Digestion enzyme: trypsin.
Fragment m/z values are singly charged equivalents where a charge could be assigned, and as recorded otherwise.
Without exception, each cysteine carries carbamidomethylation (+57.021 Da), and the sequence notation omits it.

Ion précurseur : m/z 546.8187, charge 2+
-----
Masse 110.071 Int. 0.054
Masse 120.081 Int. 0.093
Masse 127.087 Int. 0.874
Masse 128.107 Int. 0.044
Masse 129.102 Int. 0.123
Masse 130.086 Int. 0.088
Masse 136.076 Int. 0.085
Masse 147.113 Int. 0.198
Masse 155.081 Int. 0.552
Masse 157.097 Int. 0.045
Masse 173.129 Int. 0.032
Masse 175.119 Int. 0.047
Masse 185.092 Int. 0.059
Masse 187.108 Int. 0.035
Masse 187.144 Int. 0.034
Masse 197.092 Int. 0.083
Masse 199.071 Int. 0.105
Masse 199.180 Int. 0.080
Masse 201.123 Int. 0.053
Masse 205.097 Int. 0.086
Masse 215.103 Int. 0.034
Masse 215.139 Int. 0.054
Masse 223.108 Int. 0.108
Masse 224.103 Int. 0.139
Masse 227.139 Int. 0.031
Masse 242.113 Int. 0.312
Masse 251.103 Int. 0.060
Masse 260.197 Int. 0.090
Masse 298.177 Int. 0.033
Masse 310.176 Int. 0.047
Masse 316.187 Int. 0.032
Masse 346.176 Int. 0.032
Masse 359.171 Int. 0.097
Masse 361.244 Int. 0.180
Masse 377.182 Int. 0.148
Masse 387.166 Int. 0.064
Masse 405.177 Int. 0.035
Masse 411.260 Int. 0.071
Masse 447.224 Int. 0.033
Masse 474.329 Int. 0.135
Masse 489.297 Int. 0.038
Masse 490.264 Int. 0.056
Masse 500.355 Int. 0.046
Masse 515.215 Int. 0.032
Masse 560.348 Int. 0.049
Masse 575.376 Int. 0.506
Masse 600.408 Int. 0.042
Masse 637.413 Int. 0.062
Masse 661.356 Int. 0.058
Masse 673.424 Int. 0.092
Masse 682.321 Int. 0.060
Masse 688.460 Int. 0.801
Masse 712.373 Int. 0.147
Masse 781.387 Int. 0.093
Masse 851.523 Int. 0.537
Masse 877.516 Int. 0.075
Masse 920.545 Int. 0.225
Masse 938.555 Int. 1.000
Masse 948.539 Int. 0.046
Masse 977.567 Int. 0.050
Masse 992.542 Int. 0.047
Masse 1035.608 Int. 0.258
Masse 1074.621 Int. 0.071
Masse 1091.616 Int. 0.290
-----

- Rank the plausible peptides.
  GPSYLTLTLK (prob. 99%)

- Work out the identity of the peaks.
  127.09 is a2; 129.10 is y1-H2O; 130.09 is y1-NH3; 136.08 is Y immonium; 147.11 is y1; 155.08 is b2; 157.10 is int PS-CO; 185.09 is int PS; 187.14 is int LT-CO; 215.14 is int LT; 223.11 is int SY-CO; 224.10 is b3-H2O; 242.11 is b3; 251.10 is int SY; 260.20 is y2; 298.18 is int TLT-H2O; 316.19 is int TLT; 361.24 is y3; 377.18 is a4; 387.17 is b4-H2O; 405.18 is b4; 474.33 is y4; 575.38 is y5; 688.46 is y6; 851.52 is y7; 920.55 is y8-H2O; 938.56 is y8; 1035.61 is y9

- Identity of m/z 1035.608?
  The signal at m/z 1035.608 is annotated y9: the last 9 residues (PSYLTLTLK), charge 1+.

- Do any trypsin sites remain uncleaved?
  The peptide contains none.

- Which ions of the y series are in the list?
  y1, y2, y3, y4, y5, y6, y7, y8 and y9.

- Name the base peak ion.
  m/z 938.555 represents y8, namely the last 8 residues (SYLTLTLK), charge 1+.